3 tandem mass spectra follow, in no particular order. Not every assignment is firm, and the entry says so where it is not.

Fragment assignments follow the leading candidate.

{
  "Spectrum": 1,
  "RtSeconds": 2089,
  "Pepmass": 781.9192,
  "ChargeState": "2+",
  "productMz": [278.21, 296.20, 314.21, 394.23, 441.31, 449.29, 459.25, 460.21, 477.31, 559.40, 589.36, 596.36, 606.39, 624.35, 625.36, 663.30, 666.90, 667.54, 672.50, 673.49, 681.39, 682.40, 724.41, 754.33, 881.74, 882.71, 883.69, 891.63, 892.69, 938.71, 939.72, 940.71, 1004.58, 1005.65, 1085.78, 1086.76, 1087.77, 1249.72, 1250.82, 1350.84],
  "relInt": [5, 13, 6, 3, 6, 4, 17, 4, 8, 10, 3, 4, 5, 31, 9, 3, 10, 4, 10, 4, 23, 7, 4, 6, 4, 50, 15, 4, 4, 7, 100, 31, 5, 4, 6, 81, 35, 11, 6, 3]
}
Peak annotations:
559.40	y4
672.50	y5 +L
882.71	y7 +PI
939.72	y8 +G
1086.76	y9 +F
1249.72	y10 +Y
724.41	y12^2+ +PT
314.21	b3 +DPT
477.31	b4 +Y
624.35	b5 +F
681.39	b6 +G
891.63	b8 +PI
1004.58	b9 +L
666.90	y11-H2O^2+
296.20	b3-H2O
459.25	b4-H2O
606.39	b5-H2O
663.30	b6-H2O
449.29	a4
596.36	a5
460.21	b4-H2O isotope
625.36	b5 isotope
673.49	y5 isotope
682.40	b6 isotope
883.69	y7 isotope
940.71	y8 isotope
1005.65	b9 isotope
1087.77	y9 isotope
1250.82	y10 isotope
Top hit: DPTYFGPILNFLR[Label:13C(6)15N(4)]
Probability: 99%
Close rivals: none close

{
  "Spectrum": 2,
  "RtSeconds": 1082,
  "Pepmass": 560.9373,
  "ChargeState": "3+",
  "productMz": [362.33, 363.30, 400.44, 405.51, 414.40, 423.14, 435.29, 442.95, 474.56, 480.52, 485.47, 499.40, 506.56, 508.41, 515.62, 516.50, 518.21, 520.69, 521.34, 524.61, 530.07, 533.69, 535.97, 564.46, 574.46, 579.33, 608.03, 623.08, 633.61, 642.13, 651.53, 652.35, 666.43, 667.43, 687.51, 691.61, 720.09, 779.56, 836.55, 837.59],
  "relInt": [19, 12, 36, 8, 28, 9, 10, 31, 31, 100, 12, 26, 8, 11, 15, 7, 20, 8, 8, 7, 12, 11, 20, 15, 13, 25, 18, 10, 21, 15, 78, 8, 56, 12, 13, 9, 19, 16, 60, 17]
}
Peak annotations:
363.30	y3 +STR
579.33	y5 +SE
666.43	y6 +S
779.56	y7 +L
836.55	y8 +G
564.46	y10^2+ +PH[Carbamidomethyl]
608.03	y11^2+ +S
651.53	y12^2+ +S
720.09	y13^2+ +H
480.52	y13^3+
508.41	b9^2+
362.33	b3-H2O
414.40	b7-H2O^2+
442.95	b8-H2O^2+
499.40	b9-H2O^2+
667.43	y6 isotope
837.59	y8 isotope
Top hit: ELHSSPH[Carbamidomethyl]GLSSESTR
Probability: 75%
Close rivals: ELH[Carbamidomethyl]SSPHGLSSESTR [5%]
Too few site-determining ions to place the modification firmly.

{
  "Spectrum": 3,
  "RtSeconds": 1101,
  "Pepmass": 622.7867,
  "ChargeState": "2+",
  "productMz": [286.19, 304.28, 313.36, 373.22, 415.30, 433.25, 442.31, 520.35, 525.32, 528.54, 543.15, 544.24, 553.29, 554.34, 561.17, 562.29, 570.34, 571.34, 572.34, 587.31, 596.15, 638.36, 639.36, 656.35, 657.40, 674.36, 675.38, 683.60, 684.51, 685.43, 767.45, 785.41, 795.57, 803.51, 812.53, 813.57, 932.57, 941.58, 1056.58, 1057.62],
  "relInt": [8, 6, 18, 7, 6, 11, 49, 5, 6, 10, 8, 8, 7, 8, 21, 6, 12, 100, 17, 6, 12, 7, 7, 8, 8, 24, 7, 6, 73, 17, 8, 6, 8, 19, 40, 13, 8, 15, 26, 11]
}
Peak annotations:
313.36	y2 +QR[Label:13C(6)15N(4)]
442.31	y3 +E
571.34	y4 +E
684.51	y5 +L
812.53	y6 +Q
941.58	y7 +E
1056.58	y8 +D
304.28	b3 +STD
433.25	b4 +E
561.17	b5 +Q
674.36	b6 +L
803.51	b7 +E
932.57	b8 +E
553.29	y4-H2O
554.34	y4-NH3
795.57	y6-NH3
570.34	y9-H2O^2+
286.19	b3-H2O
415.30	b4-H2O
656.35	b6-H2O
657.40	b6-NH3
785.41	b7-H2O
562.29	b5 isotope
572.34	y4 isotope
675.38	b6 isotope
685.43	y5 isotope
813.57	y6 isotope
1057.62	y8 isotope
Top hit: STDEQLEEQR[Label:13C(6)15N(4)]
Probability: 99%
Close rivals: none close

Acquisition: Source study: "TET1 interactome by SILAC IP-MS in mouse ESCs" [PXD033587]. organism=Mus musculus. Conditions of this sample: material: embryonic stem cells; silac mix: empty vector IP (light) vs Tet1 FLAG IP (heavy). Peptides were produced with trypsin as the protease. Run on LTQ Orbitrap Velos, fragmented with CID. MS2 resolution: low (0.5 m/z tolerance).